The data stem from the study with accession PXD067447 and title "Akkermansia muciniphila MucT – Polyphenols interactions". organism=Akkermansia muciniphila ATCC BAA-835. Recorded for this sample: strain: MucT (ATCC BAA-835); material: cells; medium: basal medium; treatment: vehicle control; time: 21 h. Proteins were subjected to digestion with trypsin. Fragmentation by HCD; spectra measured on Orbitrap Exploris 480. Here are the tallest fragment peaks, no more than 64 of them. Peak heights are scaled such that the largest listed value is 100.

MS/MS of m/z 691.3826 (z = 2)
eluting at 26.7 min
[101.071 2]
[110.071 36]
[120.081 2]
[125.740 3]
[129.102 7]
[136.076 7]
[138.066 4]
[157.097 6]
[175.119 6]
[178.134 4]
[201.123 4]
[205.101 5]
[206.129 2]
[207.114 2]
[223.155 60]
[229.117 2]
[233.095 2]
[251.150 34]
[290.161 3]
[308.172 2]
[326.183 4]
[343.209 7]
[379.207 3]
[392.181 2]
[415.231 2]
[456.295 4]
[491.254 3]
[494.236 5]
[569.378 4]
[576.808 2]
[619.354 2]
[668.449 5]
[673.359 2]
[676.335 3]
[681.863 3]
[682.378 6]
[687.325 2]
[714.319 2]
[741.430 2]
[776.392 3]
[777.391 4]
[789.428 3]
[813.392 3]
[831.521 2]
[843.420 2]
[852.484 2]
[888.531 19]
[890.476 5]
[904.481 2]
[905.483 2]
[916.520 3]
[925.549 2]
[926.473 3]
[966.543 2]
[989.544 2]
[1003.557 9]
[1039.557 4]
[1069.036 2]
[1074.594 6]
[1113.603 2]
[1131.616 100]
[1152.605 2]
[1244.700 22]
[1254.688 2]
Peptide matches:
1) HIGADGYVLLPAR, probability 99%
PTMs: none; Chemical formula: C63H100N18O17; Calculated mass: 1380.7514 Da; Intensity explained: 77%; Bond coverage: 10 of 12; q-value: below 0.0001; Organism: Akkermansia muciniphila; Observed mass: 1380.751 Da
Labelled peaks: imm. H (110.07), imm. Y (136.08), y1 (175.12), a2 (223.16), b2 (251.15), b3-H2O (290.16), b3 (308.17), y3-NH3 (326.18), y3 (343.21), b4 (379.21), y4 (456.30), b5 (494.24), y5 (569.38), y6 (668.45), parent-H2O++ (682.38), b7 (714.32), b8 (813.39), y8 (888.53), b9 (926.47), y9 (1003.56), b10 (1039.56), y10 (1074.59), y11-H2O (1113.60), y11 (1131.62), y12 (1244.70)